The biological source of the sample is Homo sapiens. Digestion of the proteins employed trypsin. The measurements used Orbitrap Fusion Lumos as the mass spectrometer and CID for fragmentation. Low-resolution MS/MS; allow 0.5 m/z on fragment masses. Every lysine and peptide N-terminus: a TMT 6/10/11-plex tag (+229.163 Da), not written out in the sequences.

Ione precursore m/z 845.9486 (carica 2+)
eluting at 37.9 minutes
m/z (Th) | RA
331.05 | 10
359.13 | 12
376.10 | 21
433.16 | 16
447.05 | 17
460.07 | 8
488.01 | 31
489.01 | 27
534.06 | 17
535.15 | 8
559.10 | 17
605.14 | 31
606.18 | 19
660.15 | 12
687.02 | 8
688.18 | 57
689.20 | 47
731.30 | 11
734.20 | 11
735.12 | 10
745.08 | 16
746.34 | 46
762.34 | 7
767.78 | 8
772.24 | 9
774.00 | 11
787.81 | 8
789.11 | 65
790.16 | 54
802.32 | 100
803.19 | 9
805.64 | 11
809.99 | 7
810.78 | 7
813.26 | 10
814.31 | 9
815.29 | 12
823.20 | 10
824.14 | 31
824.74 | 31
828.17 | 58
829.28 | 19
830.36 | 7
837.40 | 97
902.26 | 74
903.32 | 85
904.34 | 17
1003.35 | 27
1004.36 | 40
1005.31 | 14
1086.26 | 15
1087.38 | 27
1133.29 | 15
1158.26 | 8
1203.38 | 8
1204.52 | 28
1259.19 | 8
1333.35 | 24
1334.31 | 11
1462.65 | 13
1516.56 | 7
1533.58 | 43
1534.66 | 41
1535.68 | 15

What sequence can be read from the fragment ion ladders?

The 2+ precursor ion, m/z 845.9486, has neutral mass 1689.883 Da.

Start at 19.018 (water plus a proton) and follow the y series from the C-terminus:
y1 376.10: +357.08 = K(+229.16)
y2 433.16: +57.06 = G
y3 534.06: +100.90 = T
y4 605.14: +71.08 = A
y5 734.20: +129.06 = E
y7 902.26: +168.06 = a mass that would fit A + P
y8 1003.35: +101.09 = T
y10 1203.38: +200.03 = a mass that would fit A + E, or C + P, or L/I + S, or T + V
The gap from the last y ion to the whole peptide (MH+) is 487.51, which corresponds to tentatively E + E, after taking off the terminal +229.16

b series from the N-terminal end, starting value H+ (1.007):
b2 488.01: +487.00 = tentatively E + E, after taking off the terminal +229.16
b3 559.10: +71.09 = A
b4 688.18: +129.08 = E
b5 789.11: +100.93 = T
b 1086.26: +297.15 = unidentified residues

Sequence with mass gaps: <487.00>AET<168.06>EATGK.

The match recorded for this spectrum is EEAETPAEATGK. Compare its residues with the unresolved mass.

The gap of 487.00 is [+229.1629]-EE, calculated 487.248.
The gap of 168.06 is PA, calculated 168.090.
Peptide mass: 1689.883 Da (calculated).

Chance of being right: 99%
Annotated peaks:
  331.05 a1+
  359.13 b1+ or y1-NH3+
  376.10 y1+
  433.16 y2+
  460.07 a2+
  488.01 b2+
  534.06 y3+
  535.15 y3+ isotope
  559.10 b3+
  605.14 y4+
  660.15 a4+
  688.18 b4+
  734.20 y5+
  789.11 b5+
  902.26 y7+
  1003.35 y8+
  1086.26 b8+
  1203.38 y10+